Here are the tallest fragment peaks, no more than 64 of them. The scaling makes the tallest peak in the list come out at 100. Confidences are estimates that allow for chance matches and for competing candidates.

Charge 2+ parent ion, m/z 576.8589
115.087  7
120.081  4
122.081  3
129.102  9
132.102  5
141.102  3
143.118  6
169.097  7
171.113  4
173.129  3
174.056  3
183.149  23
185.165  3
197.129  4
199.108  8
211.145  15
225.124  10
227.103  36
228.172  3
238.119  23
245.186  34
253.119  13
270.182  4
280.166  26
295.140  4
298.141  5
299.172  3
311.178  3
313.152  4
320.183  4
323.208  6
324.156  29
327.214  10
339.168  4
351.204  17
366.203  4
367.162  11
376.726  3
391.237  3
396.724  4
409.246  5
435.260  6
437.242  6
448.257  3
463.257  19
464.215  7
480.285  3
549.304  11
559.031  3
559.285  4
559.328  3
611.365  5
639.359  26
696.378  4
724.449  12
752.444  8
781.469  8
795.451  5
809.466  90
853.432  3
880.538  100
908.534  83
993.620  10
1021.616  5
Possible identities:
1) GLRPSQIGVIL - 0.99
Chemical formula: C52H93N15O14; Mass error: +0.5 ppm; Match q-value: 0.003; Peptide ends: one end was not made by the enzyme; Order not shown by the fragments: G1-L2, P4-Q6
Fragment annotation: 880.538 a9 | 809.466 b8 | 908.534 b9 | 245.186 y2 | 639.359 b6 | 724.449 a7 | 327.214 b3 | 993.620 a10 | 781.469 a8 | 752.444 b7 | 143.118 a2 | 1021.616 b10 | 132.102 y1 | 611.365 a6 | 270.182 internal-IGV | 396.724 b8-NH3++ | 320.183 b6++ | 295.140 internal-PSQ-H2O | 171.113 b2 | 313.152 internal-PSQ | 376.726 b7++ | 311.178 b6-H2O++ | 299.172 internal-QIG

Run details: Species sampled: Caenorhabditis elegans. Conditions of this sample: strain: syp-4::ha(ie29); gfp::cosa-1(meIs8); genotype: HA-tagged SYP-4, GFP-tagged COSA-1; material: meiotic nuclei from germline; time: young adult (48 hours after L1); medium: peptone-enriched nematode growth medium with E. coli OP50; treatment: bait: anti-HA antibody (SYP-4::HA); extract: anti-HA immunoprecipitation, in-gel digestion. The peptides come from proteins digested with chymotrypsin.